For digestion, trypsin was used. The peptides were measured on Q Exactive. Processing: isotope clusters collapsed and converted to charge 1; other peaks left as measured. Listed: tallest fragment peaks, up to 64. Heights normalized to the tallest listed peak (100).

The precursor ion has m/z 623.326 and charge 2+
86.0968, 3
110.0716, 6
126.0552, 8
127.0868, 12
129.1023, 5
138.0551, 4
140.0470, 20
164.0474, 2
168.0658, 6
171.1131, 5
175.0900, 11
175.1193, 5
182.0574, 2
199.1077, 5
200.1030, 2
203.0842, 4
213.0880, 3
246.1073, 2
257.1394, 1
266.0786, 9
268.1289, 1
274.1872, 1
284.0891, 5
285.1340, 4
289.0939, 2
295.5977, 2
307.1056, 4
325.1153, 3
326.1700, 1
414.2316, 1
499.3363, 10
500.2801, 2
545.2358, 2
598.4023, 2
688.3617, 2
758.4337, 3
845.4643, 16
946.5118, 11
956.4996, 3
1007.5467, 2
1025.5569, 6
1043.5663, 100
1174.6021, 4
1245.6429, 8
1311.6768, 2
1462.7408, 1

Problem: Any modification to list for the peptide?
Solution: Yes. On the peptide: carbamidomethylation on C6.

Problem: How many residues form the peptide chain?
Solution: It contains 11 residues.

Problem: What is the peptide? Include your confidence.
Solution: AMPTSC(cam)VPVKR
Confidence: 0.98

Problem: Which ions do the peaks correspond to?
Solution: y_1+ 175.1193, y_4+ 499.3363, y_5+ 598.4023, y_6+ 758.4337, y_7+ 845.4643, y_8+ 946.5118, y_9+ 1043.5663, y_10+ 1174.6021, b_2+ 203.0842, y_7-H2O++ 414.2316, y_9-H2O+ 1025.5569, a_2+ 175.0900, p+ 1245.6429, internal PT-CO 171.1131, internal PT 199.1077, internal PTSC(cam)V 545.2358

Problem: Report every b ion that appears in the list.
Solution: b2.